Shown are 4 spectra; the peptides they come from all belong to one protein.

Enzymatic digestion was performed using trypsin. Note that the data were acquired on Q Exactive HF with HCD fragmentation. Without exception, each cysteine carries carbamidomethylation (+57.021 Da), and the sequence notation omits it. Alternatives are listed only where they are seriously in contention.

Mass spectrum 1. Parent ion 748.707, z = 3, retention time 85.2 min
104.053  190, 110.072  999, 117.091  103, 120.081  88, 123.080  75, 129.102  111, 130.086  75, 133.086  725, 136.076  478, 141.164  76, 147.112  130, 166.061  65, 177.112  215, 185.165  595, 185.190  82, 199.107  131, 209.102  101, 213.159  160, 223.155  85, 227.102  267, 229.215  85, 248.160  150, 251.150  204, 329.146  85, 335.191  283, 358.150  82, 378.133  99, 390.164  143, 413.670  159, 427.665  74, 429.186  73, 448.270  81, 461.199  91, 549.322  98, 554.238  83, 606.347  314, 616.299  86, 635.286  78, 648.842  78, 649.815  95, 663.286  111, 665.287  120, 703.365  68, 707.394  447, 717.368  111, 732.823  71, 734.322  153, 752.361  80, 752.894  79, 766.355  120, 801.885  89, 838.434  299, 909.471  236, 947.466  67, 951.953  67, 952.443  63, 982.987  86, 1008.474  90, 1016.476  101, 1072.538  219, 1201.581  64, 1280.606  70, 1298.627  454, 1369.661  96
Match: VLGTFGYHAPEYAMTGTLSTK
Certainty: very strong
Other candidates: n/a
Identified fragments:
104.053  190 imm M, 110.072  999 imm H, 117.091  103 none, 120.081  88 imm F, 123.080  75 none, 129.102  111 y1-H2O, 130.086  75 y1-NH3, 133.086  725 none, 136.076  478 imm Y, 141.164  76 none, 147.112  130 y1, 166.061  65 none, 177.112  215 none, 185.165  595 a2, 185.190  82 none, 199.107  131 internal PE-CO, 209.102  101 internal HA, 213.159  160 b2, 223.155  85 none, 227.102  267 internal PE, 229.215  85 none, 248.160  150 y2, 251.150  204 none, 329.146  85 none, 335.191  283 y3, 358.150  82 internal GYH, 378.133  99 none, 390.164  143 internal PEY, 413.670  159 none, 427.665  74 none, 429.186  73 internal GYHA, 448.270  81 y4, 461.199  91 internal APEY, 549.322  98 y5, 554.238  83 none, 606.347  314 y6, 616.299  86 none, 635.286  78 none, 648.842  78 none, 649.815  95 y12 2+, 663.286  111 none, 665.287  120 none, 703.365  68 none, 707.394  447 y7, 717.368  111 none, 732.823  71 none, 734.322  153 none, 752.361  80 none, 752.894  79 none, 766.355  120 none, 801.885  89 none, 838.434  299 y8, 909.471  236 y9, 947.466  67 none, 951.953  67 none, 952.443  63 none, 982.987  86 none, 1008.474  90 none, 1016.476  101 y19 2+, 1072.538  219 y10, 1201.581  64 y11, 1280.606  70 y12-H2O, 1298.627  454 y12, 1369.661  96 y13

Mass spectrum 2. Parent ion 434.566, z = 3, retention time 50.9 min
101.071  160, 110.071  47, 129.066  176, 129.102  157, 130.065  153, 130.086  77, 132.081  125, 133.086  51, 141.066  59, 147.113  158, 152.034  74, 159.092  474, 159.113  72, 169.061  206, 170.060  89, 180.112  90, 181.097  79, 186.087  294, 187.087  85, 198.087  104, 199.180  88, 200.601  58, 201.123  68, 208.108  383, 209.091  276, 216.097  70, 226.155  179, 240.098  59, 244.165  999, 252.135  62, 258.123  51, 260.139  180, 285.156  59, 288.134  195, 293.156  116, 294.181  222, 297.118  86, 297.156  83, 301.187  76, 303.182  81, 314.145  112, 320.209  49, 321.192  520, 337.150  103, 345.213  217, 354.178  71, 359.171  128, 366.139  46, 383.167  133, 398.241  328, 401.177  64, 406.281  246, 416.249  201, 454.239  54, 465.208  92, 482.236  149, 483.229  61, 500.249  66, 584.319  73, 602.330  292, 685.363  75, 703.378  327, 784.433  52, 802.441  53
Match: GQQSVVTWATPK
Certainty: very strong
Other candidates: n/a
Identified fragments:
101.071  160 imm Q, 110.071  47 none, 129.066  176 none, 129.102  157 y1-H2O, 130.065  153 none, 130.086  77 y1-NH3, 132.081  125 none, 133.086  51 none, 141.066  59 none, 147.113  158 y1, 152.034  74 none, 159.092  474 imm W, 159.113  72 none, 169.061  206 b2-NH3, 170.060  89 none, 180.112  90 none, 181.097  79 none, 186.087  294 b2, 187.087  85 none, 198.087  104 internal QS-H2O, 199.180  88 none, 200.601  58 none, 201.123  68 internal VT, 208.108  383 none, 209.091  276 none, 216.097  70 internal QS, 226.155  179 y2-H2O, 240.098  59 none, 244.165  999 y2, 252.135  62 none, 258.123  51 internal WA, 260.139  180 internal TW-CO, 285.156  59 none, 288.134  195 internal TW, 293.156  116 y5-NH3 2+, 294.181  222 none, 297.118  86 b3-NH3, 297.156  83 none, 301.187  76 none, 303.182  81 none, 314.145  112 b3, 320.209  49 none, 321.192  520 none, 337.150  103 none, 345.213  217 y3, 354.178  71 none, 359.171  128 internal TWA, 366.139  46 none, 383.167  133 b4-H2O, 398.241  328 y4-H2O, 401.177  64 b4, 406.281  246 none, 416.249  201 y4, 454.239  54 none, 465.208  92 none, 482.236  149 b5-H2O, 483.229  61 none, 500.249  66 b5, 584.319  73 y5-H2O, 602.330  292 y5, 685.363  75 y6-H2O, 703.378  327 y6, 784.433  52 y7-H2O, 802.441  53 y7

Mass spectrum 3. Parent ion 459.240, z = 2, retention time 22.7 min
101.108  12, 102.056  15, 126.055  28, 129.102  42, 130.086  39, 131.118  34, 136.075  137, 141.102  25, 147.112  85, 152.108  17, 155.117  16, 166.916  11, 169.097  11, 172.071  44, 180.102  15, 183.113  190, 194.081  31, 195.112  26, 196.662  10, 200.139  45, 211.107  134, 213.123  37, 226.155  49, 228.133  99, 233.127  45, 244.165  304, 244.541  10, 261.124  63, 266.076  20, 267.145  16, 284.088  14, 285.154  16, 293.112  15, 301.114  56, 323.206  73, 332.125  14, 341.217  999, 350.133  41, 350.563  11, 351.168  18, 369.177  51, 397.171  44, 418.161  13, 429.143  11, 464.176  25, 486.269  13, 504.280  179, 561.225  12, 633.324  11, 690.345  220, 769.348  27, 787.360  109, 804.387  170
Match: LNGEYPPK
Certainty: very strong
Other candidates: n/a
Identified fragments:
101.108  12 imm K, 102.056  15 imm E, 126.055  28 none, 129.102  42 y1-H2O, 130.086  39 y1-NH3, 131.118  34 none, 136.075  137 imm Y, 141.102  25 none, 147.112  85 y1, 152.108  17 none, 155.117  16 none, 166.916  11 none, 169.097  11 none, 172.071  44 internal NG, 180.102  15 none, 183.113  190 none, 194.081  31 none, 195.112  26 internal PP, 196.662  10 none, 200.139  45 a2, 211.107  134 b2-NH3, 213.123  37 none, 226.155  49 y2-H2O, 228.133  99 b2, 233.127  45 internal YP-CO, 244.165  304 y2, 244.541  10 none, 261.124  63 internal YP, 266.076  20 none, 267.145  16 b3-H2O, 284.088  14 none, 285.154  16 b3, 293.112  15 internal EY, 301.114  56 internal NGE, 323.206  73 y3-H2O, 332.125  14 internal GEY-H2O, 341.217  999 y3, 350.133  41 internal GEY, 350.563  11 none, 351.168  18 none, 369.177  51 none, 397.171  44 b4-NH3, 418.161  13 none, 429.143  11 none, 464.176  25 internal NGEY, 486.269  13 y4-H2O, 504.280  179 y4, 561.225  12 none, 633.324  11 y5, 690.345  220 y6, 769.348  27 none, 787.360  109 y7-NH3, 804.387  170 y7

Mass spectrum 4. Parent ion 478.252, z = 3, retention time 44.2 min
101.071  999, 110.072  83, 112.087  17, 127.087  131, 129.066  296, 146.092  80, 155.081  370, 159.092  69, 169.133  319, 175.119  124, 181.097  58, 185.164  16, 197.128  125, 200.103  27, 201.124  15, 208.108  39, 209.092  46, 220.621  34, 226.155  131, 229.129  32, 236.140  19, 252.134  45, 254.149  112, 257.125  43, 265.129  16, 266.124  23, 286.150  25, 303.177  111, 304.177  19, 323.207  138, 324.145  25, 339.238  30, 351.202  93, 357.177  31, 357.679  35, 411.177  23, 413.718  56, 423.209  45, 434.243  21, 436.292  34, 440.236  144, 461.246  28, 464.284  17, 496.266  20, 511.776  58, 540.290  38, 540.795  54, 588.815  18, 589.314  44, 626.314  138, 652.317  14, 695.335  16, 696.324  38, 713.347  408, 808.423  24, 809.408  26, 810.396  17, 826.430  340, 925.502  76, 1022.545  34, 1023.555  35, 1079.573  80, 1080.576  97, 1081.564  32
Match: GAQPGPVLSWHQR
Certainty: very strong
Other candidates: n/a
Identified fragments:
101.071  999 a2, 110.072  83 imm H, 112.087  17 imm R-NH3, 127.087  131 internal PG-CO, 129.066  296 b2, 146.092  80 none, 155.081  370 internal PG, 159.092  69 imm W, 169.133  319 internal PV-CO, 175.119  124 y1, 181.097  58 none, 185.164  16 none, 197.128  125 internal PV, 200.103  27 internal AQ, 201.124  15 internal LS, 208.108  39 none, 209.092  46 none, 220.621  34 y3 2+, 226.155  131 none, 229.129  32 a3, 236.140  19 none, 252.134  45 internal PGP, 254.149  112 internal GPV, 257.125  43 b3, 265.129  16 none, 266.124  23 internal HQ, 286.150  25 y2-NH3, 303.177  111 y2, 304.177  19 none, 323.207  138 none, 324.145  25 internal WH, 339.238  30 none, 351.202  93 internal PGPV, 357.177  31 y5 2+, 357.679  35 none, 411.177  23 internal SWH, 413.718  56 y6 2+, 423.209  45 y3-NH3, 434.243  21 none, 436.292  34 none, 440.236  144 y3, 461.246  28 none, 464.284  17 internal PGPVL, 496.266  20 none, 511.776  58 y8 2+, 540.290  38 y9 2+, 540.795  54 none, 588.815  18 y10 2+, 589.314  44 b7-H2O, 626.314  138 y4, 652.317  14 none, 695.335  16 y5-H2O, 696.324  38 y5-NH3, 713.347  408 y5, 808.423  24 y6-H2O, 809.408  26 y6-NH3, 810.396  17 none, 826.430  340 y6, 925.502  76 y7, 1022.545  34 y8, 1023.555  35 y8 isotope, 1079.573  80 y9, 1080.576  97 y9 isotope, 1081.564  32 none

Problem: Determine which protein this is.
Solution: Receptor-like cytoplasmic kinase 1 (CARK1, Q9LUT0).

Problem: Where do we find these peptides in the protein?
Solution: GAQPGPVLSWHQR (161-173), VLGTFGYHAPEYAMTGTLSTK (236-256), GQQSVVTWATPK (283-294), LNGEYPPK (308-315).

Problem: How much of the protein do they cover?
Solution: 15% (54 of 364 residues).